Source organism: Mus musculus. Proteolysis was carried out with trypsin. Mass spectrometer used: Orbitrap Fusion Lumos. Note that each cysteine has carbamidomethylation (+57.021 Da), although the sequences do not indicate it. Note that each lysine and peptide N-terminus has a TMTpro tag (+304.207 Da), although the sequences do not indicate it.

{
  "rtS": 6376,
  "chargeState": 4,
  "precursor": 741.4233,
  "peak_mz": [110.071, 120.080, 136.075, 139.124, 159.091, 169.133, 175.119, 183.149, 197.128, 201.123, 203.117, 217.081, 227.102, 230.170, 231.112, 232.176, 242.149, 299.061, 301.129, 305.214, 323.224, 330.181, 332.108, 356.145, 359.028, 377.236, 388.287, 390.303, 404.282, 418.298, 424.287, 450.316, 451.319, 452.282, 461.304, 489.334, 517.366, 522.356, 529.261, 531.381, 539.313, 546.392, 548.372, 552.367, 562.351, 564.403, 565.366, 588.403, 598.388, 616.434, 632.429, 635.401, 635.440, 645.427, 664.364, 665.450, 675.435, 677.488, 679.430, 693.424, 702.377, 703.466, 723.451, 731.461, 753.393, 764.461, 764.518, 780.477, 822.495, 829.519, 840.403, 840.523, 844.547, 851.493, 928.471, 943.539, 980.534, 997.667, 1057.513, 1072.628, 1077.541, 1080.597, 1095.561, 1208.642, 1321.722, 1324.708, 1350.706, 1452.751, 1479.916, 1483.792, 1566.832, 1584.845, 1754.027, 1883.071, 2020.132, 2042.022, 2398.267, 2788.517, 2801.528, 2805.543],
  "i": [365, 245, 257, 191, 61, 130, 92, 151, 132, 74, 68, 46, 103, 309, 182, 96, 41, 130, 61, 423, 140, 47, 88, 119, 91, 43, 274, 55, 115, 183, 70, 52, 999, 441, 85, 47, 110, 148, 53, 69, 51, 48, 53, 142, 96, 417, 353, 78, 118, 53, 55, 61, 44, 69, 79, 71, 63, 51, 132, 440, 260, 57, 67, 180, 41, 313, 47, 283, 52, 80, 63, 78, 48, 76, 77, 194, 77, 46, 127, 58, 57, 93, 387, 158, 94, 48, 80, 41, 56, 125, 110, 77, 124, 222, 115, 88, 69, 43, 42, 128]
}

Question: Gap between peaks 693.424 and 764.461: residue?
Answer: They sit 71.037 apart, and that matches alanine (A) (residue mass 71.037).

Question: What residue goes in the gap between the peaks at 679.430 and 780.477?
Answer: Spacing 101.047 -> threonine (T), residue mass 101.048.

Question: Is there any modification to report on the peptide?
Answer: No, none to report.

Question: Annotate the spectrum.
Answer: 451.319 (y1), 564.403 (y2), 679.430 (y3), 780.477 (y4), 943.539 (y5), 1080.597 (y6), 452.282 (b1), 565.366 (b2), 693.424 (b3), 764.461 (b4), 851.493 (b5), 980.534 (b6), 1095.561 (b7), 1208.642 (b8), 1321.722 (b9), 1754.027 (b10), 1883.071 (b11), 2020.132 (b12), 546.392 (y2-H2O), 424.287 (a1), 217.081 (internal SE), 242.149 (internal LQ), 301.129 (internal HY), 332.108 (internal SED), 562.351 (internal KE), 675.435 (internal LKE), 110.071 (H immonium), 120.080 (F immonium), 136.075 (Y immonium), 305.214 (intact tag)

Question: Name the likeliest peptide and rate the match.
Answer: FLQASEDLLKEHYTDLK
Certainty: 99%
Likely co-fragmented peptide: SFYPEEVSSMVLTK, 3+, precursor 742.41. Ions: 539.313 (b2), 552.367 (y2), 665.450 (y3), 702.377 (b3), 764.518 (y4), 928.471 (b5), 1057.513 (b6)